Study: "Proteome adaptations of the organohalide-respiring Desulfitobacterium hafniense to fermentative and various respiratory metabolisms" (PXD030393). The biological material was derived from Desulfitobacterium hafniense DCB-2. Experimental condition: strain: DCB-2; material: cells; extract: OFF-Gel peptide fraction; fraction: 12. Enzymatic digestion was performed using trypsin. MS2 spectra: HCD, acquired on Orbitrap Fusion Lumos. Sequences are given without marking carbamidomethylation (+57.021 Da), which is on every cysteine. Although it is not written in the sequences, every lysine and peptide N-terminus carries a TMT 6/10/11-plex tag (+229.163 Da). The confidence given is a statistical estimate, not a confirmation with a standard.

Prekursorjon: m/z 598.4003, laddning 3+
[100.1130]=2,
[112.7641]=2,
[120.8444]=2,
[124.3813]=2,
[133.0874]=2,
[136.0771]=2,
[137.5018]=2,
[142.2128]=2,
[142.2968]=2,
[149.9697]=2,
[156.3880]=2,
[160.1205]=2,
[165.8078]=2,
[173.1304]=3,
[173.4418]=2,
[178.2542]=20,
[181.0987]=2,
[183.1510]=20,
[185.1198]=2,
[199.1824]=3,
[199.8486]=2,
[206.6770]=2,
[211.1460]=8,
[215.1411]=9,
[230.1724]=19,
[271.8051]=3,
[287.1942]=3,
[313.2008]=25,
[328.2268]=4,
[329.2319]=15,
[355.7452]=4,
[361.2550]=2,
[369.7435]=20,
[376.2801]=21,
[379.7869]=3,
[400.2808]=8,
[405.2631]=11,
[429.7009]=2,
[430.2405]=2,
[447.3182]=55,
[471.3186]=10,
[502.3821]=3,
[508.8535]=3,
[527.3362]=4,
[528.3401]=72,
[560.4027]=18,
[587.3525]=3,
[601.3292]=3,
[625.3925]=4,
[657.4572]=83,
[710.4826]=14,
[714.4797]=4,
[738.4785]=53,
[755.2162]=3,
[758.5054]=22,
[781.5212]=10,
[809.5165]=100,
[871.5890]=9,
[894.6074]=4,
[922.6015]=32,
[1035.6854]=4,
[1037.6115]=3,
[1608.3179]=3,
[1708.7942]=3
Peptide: GIAGPLAIITPIAK (prob. 99%)
Modifications: only the fixed ones; Chemical formula: C79[13C]8H151N17[15N]2O20; Calculated monoisotopic mass: 1792.1592 Da; Precursor error: +11.1 ppm; Explained intensity: 79%; Protein's organism: Desulfitobacterium hafniense; Precursor neutral mass: 1792.179 Da; Termini: one end was not made by the enzyme; Residues the ladder does not order: none
What each peak is:
- 376.2801: y1
- 447.3182: y2
- 560.4027: y3
- 657.4572: y4
- 329.2319: y4++
- 758.5054: y5
- 871.5890: y6
- 287.1942: b1
- 400.2808: b2
- 471.3186: b3
- 528.3401: b4
- 625.3925: b5
- 738.4785: b6
- 809.5165: b7
- 922.6015: b8
- 1035.6854: b9
- 710.4826: a6
- 781.5212: a7
- 894.6074: a8
- 183.1510: int PL-CO
- 211.1460: int PL
- 215.1411: int IT
- 328.2268: int IIT
- 230.1724: cleaved tag